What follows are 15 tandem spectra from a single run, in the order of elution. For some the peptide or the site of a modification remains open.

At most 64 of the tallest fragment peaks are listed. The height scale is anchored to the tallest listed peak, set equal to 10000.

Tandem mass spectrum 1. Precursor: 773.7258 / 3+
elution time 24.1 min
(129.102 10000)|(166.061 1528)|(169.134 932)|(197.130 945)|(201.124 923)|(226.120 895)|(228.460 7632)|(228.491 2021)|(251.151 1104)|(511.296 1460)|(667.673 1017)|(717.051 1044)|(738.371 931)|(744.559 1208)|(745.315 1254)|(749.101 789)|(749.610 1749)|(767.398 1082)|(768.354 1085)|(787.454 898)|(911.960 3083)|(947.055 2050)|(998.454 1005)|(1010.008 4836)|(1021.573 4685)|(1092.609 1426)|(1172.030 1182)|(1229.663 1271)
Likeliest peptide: GDKPVTYEEAHAPHYIAHRK
Probability: 0.90
Close rivals: none close
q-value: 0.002
Fragment ions: 129.102 = y1-H2O, 511.296 = y8^2+, 787.454 = y6, 911.960 = y15^2+, 1010.008 = y17^2+, 1021.573 = y8, 1092.609 = y9, 1229.663 = y10

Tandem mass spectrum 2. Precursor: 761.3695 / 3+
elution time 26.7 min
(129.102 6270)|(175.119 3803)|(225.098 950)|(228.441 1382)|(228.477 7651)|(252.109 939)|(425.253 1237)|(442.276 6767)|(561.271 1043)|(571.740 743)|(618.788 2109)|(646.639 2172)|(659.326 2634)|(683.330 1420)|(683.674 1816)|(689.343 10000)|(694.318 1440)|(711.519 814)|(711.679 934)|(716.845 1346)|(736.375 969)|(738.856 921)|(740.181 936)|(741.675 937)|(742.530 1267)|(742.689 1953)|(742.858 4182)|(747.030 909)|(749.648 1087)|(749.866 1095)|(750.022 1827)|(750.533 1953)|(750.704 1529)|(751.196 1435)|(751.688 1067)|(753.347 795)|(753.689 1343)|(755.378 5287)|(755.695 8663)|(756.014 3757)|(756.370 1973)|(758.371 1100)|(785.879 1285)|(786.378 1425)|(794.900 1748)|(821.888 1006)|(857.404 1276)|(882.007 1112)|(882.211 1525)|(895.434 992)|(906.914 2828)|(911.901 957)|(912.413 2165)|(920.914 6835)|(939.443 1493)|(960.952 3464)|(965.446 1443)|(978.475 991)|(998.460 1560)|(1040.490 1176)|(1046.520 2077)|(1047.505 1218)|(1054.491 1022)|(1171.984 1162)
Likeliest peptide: SEKPHDRDRDGSFPSEPGLR
Probability: 0.90
Close rivals: none close
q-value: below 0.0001
Fragment ions: 175.119 = y1, 425.253 = y4-NH3, 442.276 = y4, 561.271 = b9^2+, 618.788 = b10^2+, 659.326 = y12^2+, 689.343 = y18^3+, 694.318 = b6, 716.845 = y13^2+, 755.378 = precursor-H2O^3+, 755.695 = precursor-NH3^3+, 785.879 = y14-H2O^2+, 786.378 = y14-NH3^2+, 794.900 = y14^2+, 911.901 = b16-H2O^2+, 912.413 = b16-NH3^2+, 920.914 = b16^2+, 960.952 = y17-NH3^2+, 965.446 = b8, 1046.520 = y10, 1054.491 = b19^2+

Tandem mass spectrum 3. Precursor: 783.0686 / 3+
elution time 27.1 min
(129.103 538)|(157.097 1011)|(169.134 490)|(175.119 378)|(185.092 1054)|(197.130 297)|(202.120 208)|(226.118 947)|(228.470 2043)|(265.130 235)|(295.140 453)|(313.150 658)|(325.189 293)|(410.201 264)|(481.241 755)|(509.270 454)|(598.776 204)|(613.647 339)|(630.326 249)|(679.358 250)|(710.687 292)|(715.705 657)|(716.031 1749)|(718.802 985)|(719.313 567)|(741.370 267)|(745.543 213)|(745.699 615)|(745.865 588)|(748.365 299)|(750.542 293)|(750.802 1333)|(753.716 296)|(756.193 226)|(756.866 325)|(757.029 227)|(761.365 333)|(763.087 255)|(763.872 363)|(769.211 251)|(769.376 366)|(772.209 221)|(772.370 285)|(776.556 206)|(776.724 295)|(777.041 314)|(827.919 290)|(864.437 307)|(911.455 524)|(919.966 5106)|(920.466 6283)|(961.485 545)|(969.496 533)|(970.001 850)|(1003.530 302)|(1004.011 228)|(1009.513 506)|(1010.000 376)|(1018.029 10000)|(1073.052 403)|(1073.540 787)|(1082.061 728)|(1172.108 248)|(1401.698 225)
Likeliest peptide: SPQPVPSPRPQSQPPHSSPSPR
Probability: 0.90
Close rivals: none close
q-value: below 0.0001
Fragment ions: 157.097 = a2, 169.134 = internal PV-CO, 175.119 = y1, 185.092 = b2, 197.130 = internal PV, 226.118 = internal PQ, 295.140 = b3-H2O, 313.150 = b3, 325.189 = internal QPV, 410.201 = b4, 481.241 = y9^2+, 509.270 = b5, 630.326 = y6, 827.919 = y15^2+, 864.437 = y8, 911.455 = y17-NH3^2+, 919.966 = y17^2+, 920.466 = y17^2+ M+1, 961.485 = y9, 969.496 = y18^2+, 970.001 = y18^2+ M+1, 1009.513 = y19-NH3^2+, 1018.029 = y19^2+, 1073.052 = y20-H2O^2+, 1073.540 = y20-NH3^2+, 1082.061 = y20^2+, 1401.698 = y13

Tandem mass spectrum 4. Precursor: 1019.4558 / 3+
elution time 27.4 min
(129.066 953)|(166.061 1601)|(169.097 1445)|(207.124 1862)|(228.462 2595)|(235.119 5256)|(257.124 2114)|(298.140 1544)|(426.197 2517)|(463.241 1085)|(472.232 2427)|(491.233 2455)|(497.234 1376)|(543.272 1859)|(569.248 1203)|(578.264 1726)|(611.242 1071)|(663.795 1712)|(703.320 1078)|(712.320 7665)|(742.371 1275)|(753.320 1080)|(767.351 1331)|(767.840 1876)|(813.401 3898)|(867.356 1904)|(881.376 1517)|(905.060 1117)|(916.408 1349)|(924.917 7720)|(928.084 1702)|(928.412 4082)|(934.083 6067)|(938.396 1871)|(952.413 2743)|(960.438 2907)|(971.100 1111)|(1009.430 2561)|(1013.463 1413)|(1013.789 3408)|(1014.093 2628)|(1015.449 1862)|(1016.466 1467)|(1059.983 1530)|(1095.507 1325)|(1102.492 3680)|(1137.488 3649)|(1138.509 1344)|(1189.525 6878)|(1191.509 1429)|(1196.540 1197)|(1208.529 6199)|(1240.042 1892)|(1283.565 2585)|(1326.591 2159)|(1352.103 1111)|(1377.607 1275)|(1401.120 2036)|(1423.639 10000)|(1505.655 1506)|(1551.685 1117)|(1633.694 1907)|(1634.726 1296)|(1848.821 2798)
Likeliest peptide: AGQPHSSSDAAQAPAEQPHSSSDAAQAPCPR
Probability: 0.99
Close rivals: none close
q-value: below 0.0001
Fragment ions: 129.066 = b2, 169.097 = internal AP, 207.124 = internal PH-CO, 235.119 = internal PH, 257.124 = b3, 298.140 = internal PAE, 426.197 = internal PAEQ, 463.241 = a5, 472.232 = y4, 491.233 = b5, 543.272 = y5, 569.248 = b12^2+, 578.264 = b6, 611.242 = internal PHSSSD, 663.795 = y13^2+, 703.320 = y14-H2O^2+, 712.320 = y14^2+, 742.371 = y7, 767.351 = y15-H2O^2+, 767.840 = y15-NH3^2+, 813.401 = y8, 867.356 = b9, 916.408 = y18-NH3^2+, 924.917 = y18^2+, 934.083 = y28^3+, 938.396 = b10, 960.438 = y19^2+, 1009.430 = b11, 1013.463 = precursor-H2O^3+, 1013.789 = precursor-NH3^3+, 1015.449 = y10, 1059.983 = y21^2+, 1095.507 = y22^2+, 1102.492 = y11, 1137.488 = b12, 1189.525 = y12, 1191.509 = b13-NH3, 1196.540 = y24^2+, 1208.529 = b13, 1240.042 = y25^2+, 1283.565 = y26^2+, 1326.591 = y13, 1352.103 = y27^2+, 1423.639 = y14, 1505.655 = b16, 1551.685 = y15, 1633.694 = b17, 1848.821 = y18

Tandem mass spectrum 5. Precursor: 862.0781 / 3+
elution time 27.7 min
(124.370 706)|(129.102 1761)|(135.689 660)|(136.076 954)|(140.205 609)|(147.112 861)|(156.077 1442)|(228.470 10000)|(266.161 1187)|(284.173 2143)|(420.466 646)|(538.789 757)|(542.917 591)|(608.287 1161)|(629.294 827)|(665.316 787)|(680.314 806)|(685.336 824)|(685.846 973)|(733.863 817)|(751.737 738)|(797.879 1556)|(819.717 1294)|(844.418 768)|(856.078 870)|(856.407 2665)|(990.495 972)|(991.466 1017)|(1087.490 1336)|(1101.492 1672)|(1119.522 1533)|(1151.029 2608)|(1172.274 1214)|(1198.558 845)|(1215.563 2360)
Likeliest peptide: KDTERNDIQDLHEYHSGYVHK
Probability: 0.90
Close rivals: none close
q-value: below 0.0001
Fragment ions: 129.102 = y1-H2O, 136.076 = Imm-Y, 147.112 = y1, 266.161 = y2-H2O, 284.173 = y2, 608.287 = b10^2+, 685.336 = y11^2+, 797.879 = b13^2+, 856.078 = precursor-H2O^3+, 856.407 = precursor-NH3^3+, 990.495 = y8, 991.466 = b16^2+, 1101.492 = b18^2+, 1119.522 = y9, 1151.029 = b19^2+, 1215.563 = b10

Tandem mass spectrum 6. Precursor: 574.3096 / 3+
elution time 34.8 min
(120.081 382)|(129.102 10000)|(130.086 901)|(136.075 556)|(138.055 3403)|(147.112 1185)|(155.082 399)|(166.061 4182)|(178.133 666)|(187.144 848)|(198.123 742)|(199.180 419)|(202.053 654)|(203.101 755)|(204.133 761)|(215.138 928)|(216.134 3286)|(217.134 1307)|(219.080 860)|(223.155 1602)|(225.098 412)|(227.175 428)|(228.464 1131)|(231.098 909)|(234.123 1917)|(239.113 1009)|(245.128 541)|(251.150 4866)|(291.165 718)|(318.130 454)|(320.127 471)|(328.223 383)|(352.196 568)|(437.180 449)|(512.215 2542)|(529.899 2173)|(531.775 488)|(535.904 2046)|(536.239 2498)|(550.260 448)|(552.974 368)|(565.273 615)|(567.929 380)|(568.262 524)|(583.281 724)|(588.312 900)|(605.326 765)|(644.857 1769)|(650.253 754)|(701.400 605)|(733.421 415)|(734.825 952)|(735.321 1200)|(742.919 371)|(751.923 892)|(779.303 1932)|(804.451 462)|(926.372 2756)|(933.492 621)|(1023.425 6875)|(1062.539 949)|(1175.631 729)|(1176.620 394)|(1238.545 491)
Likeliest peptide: AM[+15.9949]TILLEEAKAKDSGK
Probability: 0.99
Close rivals: none close
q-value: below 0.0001
Fragment ions: 129.102 = y1-H2O, 130.086 = y1-NH3, 147.112 = y1, 155.082 = b2-CH4SO, 204.133 = y2, 219.080 = b2, 291.165 = y3, 320.127 = b3, 531.775 = y10^2+, 552.974 = precursor-CH4SO^3+, 588.312 = y11^2+, 605.326 = y6, 644.857 = y12^2+, 701.400 = y13^2+, 733.421 = y7, 742.919 = y14-H2O^2+, 751.923 = y14^2+, 804.451 = y8, 933.492 = y9, 1062.539 = y10, 1175.631 = y11

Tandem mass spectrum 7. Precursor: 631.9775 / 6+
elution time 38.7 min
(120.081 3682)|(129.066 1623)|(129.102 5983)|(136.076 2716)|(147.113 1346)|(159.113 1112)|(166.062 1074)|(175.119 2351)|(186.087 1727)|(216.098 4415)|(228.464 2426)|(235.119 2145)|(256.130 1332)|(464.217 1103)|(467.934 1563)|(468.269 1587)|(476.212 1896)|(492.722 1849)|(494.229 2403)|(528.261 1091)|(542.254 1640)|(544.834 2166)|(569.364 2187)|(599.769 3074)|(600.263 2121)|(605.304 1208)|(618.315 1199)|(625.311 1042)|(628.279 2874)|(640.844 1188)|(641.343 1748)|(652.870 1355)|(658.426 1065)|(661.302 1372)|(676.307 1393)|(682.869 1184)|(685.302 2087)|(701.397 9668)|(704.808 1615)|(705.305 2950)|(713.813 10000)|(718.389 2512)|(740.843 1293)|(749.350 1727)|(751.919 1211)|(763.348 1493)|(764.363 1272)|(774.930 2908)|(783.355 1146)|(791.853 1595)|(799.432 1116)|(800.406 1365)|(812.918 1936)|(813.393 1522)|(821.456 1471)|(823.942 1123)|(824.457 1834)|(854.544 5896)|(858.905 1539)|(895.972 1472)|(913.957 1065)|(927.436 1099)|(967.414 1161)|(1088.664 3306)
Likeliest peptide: NRGSGFGHNGVDGNGVGQSQAGSGSTPSEPHPVLEKLR
Probability: 0.99
Close rivals: none close
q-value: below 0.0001
Fragment ions: 120.081 = Imm-F, 129.066 = internal AG, 175.119 = y1, 186.087 = internal GQ, 216.098 = internal QS, 235.119 = internal PH, 464.217 = b9^2+, 467.934 = y12^3+, 468.269 = y12^3+ M+1, 476.212 = b15^3+, 492.722 = b10^2+, 542.254 = b11^2+, 544.834 = y9^2+, 599.769 = b12^2+, 628.279 = b13^2+, 652.870 = y11^2+, 658.426 = y5, 676.307 = b7, 685.302 = b14^2+, 701.397 = y12^2+, 704.808 = b15-H2O^2+, 705.305 = b15-NH3^2+, 713.813 = b15^2+, 751.919 = y13^2+, 763.348 = b16^2+, 783.355 = b17-NH3^2+, 791.853 = b17^2+, 823.942 = y15^2+, 854.544 = y7, 895.972 = y17^2+, 967.414 = b10-NH3, 1088.664 = y9

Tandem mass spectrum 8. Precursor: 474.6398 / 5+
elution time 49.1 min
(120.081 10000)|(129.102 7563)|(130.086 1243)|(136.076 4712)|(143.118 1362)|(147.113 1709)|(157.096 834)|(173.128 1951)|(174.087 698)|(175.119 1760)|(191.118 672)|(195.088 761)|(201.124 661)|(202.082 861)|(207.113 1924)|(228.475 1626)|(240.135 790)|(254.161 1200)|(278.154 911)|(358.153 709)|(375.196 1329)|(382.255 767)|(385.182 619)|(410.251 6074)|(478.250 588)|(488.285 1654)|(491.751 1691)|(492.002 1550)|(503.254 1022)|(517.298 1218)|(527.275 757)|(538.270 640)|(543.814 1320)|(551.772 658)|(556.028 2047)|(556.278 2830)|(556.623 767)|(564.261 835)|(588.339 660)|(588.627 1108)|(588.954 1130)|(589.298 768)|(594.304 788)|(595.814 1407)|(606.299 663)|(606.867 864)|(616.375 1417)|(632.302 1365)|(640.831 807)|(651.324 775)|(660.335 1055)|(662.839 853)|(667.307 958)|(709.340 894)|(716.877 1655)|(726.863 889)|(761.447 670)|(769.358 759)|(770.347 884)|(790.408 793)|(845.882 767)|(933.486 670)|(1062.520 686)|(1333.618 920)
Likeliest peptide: RPVGIGVYGHPSHLESEFEMK
Probability: 0.90
Close rivals: none close
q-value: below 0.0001
Fragment ions: 120.081 = Imm-F, 129.102 = y1-H2O, 130.086 = y1-NH3, 136.076 = Imm-Y, 147.113 = y1, 254.161 = b2, 278.154 = y2, 358.153 = internal YGH, 382.255 = a4, 410.251 = b4, 564.261 = y14^3+, 667.307 = y11^2+, 770.347 = y6, 845.882 = y14^2+, 1333.618 = y11

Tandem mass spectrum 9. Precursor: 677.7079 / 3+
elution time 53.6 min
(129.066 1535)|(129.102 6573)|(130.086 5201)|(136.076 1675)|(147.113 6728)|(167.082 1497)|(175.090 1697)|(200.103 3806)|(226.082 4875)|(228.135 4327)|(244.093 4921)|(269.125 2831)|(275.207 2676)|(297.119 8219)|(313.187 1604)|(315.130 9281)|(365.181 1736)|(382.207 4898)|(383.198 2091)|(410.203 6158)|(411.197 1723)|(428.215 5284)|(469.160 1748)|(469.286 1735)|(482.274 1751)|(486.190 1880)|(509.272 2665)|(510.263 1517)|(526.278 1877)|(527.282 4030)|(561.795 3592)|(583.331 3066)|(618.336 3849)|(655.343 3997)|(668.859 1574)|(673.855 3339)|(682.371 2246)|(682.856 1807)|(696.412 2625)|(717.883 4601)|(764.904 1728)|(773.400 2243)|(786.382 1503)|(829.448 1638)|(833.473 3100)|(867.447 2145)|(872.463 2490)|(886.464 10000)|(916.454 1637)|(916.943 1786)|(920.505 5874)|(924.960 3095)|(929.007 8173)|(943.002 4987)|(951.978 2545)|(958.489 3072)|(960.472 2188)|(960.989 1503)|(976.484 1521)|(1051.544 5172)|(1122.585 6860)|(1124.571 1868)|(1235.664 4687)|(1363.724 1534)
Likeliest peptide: LRITESEEVVSREVSGIK
Probability: 0.90
Close rivals: none close
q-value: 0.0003
Fragment ions: 129.102 = y1-H2O, 130.086 = y1-NH3, 147.113 = y1, 764.904 = b13^2+, 829.448 = b7, 872.463 = y16-H2O^2+, 886.464 = b16^2+, 943.002 = b17^2+, 958.489 = b8

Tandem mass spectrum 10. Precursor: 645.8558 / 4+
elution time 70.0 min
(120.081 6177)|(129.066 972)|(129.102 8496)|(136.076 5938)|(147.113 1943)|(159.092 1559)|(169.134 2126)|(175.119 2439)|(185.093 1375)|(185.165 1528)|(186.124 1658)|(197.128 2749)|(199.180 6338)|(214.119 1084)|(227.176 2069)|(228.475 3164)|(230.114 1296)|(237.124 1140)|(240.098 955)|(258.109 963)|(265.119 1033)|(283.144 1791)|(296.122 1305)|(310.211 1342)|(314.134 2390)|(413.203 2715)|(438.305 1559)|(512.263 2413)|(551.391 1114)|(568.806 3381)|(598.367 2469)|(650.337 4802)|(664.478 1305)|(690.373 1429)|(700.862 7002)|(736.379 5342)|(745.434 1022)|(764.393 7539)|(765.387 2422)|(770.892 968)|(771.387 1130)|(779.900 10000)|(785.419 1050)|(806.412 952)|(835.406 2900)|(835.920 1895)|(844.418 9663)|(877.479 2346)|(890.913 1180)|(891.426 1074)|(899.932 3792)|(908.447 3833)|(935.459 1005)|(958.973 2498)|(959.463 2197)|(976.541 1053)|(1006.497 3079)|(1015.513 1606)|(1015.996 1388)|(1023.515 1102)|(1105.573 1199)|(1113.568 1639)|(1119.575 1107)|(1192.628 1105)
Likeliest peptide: IIKPVLTQESATYIAEEYSRLR
Probability: 0.99
Close rivals: none close
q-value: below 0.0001
Fragment ions: 136.076 = Imm-Y, 169.134 = b3-H2O^2+, 175.119 = y1, 197.128 = internal PV, 199.180 = a2, 227.176 = b2, 230.114 = internal TQ, 237.124 = internal TY-CO, 240.098 = internal QE-H2O, 258.109 = internal QE, 265.119 = internal TY, 310.211 = internal PVL, 438.305 = internal IKPV, 512.263 = y8^2+, 551.391 = b5, 568.806 = y9^2+, 650.337 = y10^2+, 664.478 = b6, 700.862 = y11^2+, 736.379 = y12^2+, 770.892 = y13-H2O^2+, 771.387 = y13-NH3^2+, 779.900 = y13^2+, 785.419 = y20^3+, 806.412 = y6-NH3, 835.406 = y14-H2O^2+, 844.418 = y14^2+, 899.932 = y15-NH3^2+, 908.447 = y15^2+, 935.459 = y7-NH3, 958.973 = y16^2+, 1006.497 = y8-NH3, 1015.513 = y17^2+, 1023.515 = y8, 1113.568 = y19^2+, 1119.575 = y9-NH3

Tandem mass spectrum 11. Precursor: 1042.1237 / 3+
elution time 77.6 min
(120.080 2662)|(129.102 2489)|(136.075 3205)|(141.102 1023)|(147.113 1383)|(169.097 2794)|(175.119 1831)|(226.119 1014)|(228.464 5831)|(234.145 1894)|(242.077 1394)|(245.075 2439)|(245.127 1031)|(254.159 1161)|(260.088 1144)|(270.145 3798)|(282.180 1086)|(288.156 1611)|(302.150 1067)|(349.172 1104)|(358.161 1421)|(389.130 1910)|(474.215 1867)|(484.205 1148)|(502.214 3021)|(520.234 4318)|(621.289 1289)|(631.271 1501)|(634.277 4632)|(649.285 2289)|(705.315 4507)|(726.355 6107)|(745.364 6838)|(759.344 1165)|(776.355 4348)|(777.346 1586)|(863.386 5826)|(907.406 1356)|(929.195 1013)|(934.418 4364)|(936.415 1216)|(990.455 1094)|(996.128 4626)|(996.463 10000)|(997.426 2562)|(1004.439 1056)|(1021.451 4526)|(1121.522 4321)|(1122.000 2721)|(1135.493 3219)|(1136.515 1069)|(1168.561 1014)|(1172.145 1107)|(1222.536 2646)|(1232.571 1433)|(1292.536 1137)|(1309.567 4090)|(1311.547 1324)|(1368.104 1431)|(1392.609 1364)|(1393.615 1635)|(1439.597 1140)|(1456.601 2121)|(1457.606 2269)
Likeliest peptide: GSDELFSTCVTNGPFIM[+15.9949]SSNSASAANGNDSK
Probability: 0.99
Close rivals: none close
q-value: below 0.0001
Fragment ions: 120.080 = Imm-F, 129.102 = y1-H2O, 147.113 = y1, 234.145 = y2, 242.077 = b3-H2O, 245.075 = internal DE, 245.127 = internal PF, 260.088 = b3, 302.150 = internal GPF, 349.172 = y3, 358.161 = internal DEL, 389.130 = b4, 484.205 = b5-H2O, 502.214 = b5, 520.234 = y5, 621.289 = a6, 631.271 = b6-H2O, 634.277 = y6, 649.285 = b6, 705.315 = y7, 776.355 = y8, 863.386 = y9, 907.406 = y18^2+, 934.418 = y10, 1004.439 = y11-NH3, 1021.451 = y11, 1135.493 = y12, 1222.536 = y13, 1292.536 = y14-NH3, 1309.567 = y14, 1311.547 = b13, 1456.601 = y15, 1457.606 = y15 M+1

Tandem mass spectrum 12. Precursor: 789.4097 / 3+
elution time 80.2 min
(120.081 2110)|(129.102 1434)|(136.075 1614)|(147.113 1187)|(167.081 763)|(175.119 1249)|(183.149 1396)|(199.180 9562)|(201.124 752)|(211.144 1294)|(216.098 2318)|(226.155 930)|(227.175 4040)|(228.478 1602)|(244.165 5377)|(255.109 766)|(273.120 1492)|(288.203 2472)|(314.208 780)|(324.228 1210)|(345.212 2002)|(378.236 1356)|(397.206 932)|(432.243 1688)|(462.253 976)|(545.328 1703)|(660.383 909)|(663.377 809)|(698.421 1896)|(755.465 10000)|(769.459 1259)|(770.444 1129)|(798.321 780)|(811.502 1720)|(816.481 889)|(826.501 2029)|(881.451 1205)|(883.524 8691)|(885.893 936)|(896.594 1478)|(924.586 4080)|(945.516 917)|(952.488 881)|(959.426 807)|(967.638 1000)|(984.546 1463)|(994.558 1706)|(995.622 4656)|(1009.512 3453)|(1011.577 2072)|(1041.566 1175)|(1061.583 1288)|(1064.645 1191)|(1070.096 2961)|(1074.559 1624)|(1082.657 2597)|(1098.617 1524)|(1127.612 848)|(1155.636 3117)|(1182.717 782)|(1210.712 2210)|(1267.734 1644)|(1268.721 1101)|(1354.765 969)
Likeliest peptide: NPVHVIGVEEPSVGASMLFDIR
Probability: 0.90
Close rivals: none close
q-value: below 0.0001
Fragment ions: 120.081 = Imm-F, 175.119 = y1, 288.203 = y2, 660.383 = b6, 663.377 = y5, 816.481 = b8, 881.451 = y7, 945.516 = b9, 952.488 = y8, 1009.512 = y9, 1074.559 = b10
Further peaks fit a co-eluting peptide: LLSLDRLLASQGSQGAPLLSTPK, charge 3, m/z 789.12; its peaks: 147.113 = y1, 227.175 = b2, 244.165 = y2, 314.208 = b3, 345.212 = y3, 432.243 = y4, 545.328 = y5, 698.421 = b6, 755.465 = y7, 811.502 = b7, 826.501 = y8, 883.524 = y9, 924.586 = b8, 995.622 = b9, 1011.577 = y10, 1082.657 = b10, 1098.617 = y11, 1155.636 = y12, 1210.712 = b11, 1267.734 = b12, 1354.765 = b13

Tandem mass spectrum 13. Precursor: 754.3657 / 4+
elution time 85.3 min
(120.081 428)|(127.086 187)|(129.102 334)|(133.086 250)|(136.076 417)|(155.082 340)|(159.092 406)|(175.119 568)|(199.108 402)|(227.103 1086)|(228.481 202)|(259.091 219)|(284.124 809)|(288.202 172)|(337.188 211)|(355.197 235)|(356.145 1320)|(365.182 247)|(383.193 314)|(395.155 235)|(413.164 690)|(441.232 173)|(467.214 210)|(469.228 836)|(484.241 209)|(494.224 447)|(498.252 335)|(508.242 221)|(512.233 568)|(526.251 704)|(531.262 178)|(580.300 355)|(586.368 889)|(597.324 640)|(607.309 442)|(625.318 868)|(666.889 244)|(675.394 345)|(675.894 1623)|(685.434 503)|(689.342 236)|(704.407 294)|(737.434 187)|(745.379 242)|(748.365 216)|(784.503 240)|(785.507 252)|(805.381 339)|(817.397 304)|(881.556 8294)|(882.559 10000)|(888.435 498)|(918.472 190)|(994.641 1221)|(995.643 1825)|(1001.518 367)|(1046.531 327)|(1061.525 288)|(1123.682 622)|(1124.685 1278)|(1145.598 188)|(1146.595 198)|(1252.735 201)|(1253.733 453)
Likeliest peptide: IHIGNYEIDAWYFSPFPEDYGKQPK
Probability: 0.60
Close rivals: none close
Fragment ions: 120.081 = Imm-F, 129.102 = y1-H2O, 136.076 = Imm-Y, 159.092 = Imm-W, 355.197 = y3-NH3, 531.262 = y9^2+, 1061.525 = y9
Further peaks fit a co-eluting peptide: VGPEELPVVGQLLR, charge 2, m/z 753.44; its peaks: 175.119 = y1, 288.202 = y2, 383.193 = b4, 512.233 = b5, 586.368 = y5, 625.318 = b6, 685.434 = y6, 784.503 = y7, 881.556 = y8, 994.641 = y9, 1123.682 = y10

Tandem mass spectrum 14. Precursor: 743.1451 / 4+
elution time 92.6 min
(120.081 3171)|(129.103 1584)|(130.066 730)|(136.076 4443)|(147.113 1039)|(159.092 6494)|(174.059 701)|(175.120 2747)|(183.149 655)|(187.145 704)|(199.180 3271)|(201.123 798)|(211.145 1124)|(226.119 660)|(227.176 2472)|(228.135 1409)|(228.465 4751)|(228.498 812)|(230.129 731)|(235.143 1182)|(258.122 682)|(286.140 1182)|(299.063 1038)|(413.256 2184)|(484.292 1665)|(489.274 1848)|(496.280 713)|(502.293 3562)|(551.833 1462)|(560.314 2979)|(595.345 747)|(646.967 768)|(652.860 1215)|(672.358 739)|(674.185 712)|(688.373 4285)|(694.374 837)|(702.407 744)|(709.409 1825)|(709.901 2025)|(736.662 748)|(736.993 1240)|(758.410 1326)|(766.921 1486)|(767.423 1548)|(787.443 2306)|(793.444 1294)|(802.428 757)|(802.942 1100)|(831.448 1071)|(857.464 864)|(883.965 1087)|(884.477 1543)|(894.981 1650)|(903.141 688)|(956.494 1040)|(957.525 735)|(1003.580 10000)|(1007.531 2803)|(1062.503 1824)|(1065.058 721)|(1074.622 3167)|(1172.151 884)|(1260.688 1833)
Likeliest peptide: VYSLQHLDPQGAQELLEFTIRDLQR
Probability: 0.90
Close rivals: none close
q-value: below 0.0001
Fragment ions: 120.081 = Imm-F, 136.076 = Imm-Y, 175.120 = y1, 235.143 = a2, 702.407 = y11^2+, 758.410 = y12-NH3^2+, 766.921 = y12^2+, 767.423 = y12^2+ M+1, 857.464 = y14-H2O^2+, 894.981 = y15^2+, 903.141 = y23^3+, 956.494 = b8, 1007.531 = y17^2+, 1065.058 = y18^2+
Further peaks fit a co-eluting peptide: LLWAPLVDAVYVK, charge 2, m/z 743.94; its peaks: 147.113 = y1, 227.176 = b2, 413.256 = b3, 484.292 = b4, 694.374 = y6, 793.444 = y7, 1003.580 = y9, 1074.622 = y10

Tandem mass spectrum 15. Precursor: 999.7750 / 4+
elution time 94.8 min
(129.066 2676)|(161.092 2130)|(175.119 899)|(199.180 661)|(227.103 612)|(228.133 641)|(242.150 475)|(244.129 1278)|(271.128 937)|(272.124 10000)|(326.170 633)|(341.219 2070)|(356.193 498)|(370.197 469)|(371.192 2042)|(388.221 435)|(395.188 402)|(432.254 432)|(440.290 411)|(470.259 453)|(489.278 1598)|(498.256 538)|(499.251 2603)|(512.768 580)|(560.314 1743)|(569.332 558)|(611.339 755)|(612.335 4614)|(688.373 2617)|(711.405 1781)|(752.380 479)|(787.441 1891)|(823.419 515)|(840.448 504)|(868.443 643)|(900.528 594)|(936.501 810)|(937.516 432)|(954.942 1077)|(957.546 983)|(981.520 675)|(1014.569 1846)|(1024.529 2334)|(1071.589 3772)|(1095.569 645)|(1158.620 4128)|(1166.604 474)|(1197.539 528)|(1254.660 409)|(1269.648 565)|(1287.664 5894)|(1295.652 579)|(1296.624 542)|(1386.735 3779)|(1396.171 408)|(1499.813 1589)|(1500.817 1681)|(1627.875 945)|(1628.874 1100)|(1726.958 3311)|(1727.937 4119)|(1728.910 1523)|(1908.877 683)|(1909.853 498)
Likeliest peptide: VSIVASPEASLEAPPEVSLEALPEVSVEAAPEGSLEAPPK
Probability: 0.60
Close rivals: none close
Fragment ions: 341.219 = y3, 512.768 = y10^2+, 1024.529 = y10, 1095.569 = y11, 1166.604 = y12, 1254.660 = b13, 1295.652 = y13

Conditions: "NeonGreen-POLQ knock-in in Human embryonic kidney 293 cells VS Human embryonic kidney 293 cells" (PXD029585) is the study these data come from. Sample source (organism): Homo sapiens. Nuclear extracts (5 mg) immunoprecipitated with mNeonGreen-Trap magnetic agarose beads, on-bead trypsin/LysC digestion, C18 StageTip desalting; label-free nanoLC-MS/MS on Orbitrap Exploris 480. Digest: trypsin. The instrument in this experiment was Orbitrap Exploris 480; ions were fragmented by HCD.